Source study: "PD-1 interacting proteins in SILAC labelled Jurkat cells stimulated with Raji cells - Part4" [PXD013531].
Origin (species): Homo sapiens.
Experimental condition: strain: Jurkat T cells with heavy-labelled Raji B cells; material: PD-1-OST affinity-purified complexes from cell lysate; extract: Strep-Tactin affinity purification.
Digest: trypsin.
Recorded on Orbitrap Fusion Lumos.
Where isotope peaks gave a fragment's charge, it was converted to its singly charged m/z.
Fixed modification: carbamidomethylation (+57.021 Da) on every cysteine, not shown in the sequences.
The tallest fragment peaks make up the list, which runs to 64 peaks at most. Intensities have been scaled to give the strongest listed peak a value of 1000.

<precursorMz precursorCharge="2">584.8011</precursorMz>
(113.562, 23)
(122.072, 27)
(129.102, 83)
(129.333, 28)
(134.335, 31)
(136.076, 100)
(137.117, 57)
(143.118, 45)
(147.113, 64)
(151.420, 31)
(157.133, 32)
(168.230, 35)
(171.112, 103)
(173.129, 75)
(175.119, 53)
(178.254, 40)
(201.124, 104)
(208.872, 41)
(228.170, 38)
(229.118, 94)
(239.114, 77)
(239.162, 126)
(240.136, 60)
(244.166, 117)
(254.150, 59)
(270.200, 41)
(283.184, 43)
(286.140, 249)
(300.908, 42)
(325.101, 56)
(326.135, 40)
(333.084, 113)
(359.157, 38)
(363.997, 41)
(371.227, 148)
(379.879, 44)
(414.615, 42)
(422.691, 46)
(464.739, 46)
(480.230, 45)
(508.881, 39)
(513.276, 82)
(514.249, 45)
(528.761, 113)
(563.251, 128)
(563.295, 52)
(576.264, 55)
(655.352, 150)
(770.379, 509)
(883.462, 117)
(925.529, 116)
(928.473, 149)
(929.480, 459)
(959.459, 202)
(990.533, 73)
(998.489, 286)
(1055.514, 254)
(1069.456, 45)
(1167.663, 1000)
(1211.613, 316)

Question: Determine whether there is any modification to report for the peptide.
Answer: Yes. Present: a heavy SILAC label on K11.

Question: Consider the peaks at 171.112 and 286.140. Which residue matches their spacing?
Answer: The observed gap, 115.028, agrees with the residue mass of aspartate (D), 115.027.

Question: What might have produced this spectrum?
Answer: LGDIDAATEQK(+8)
Posterior probability: 99%

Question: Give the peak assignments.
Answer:
ion	m/z
y2	283.184
y4	513.276
y6	655.352
y7	770.379
y8	883.462
y9	998.489
y10	1055.514
b2	171.112
b3	286.140
b5	514.249
y1-H2O	137.117
a2	143.118
internal TEQ	359.157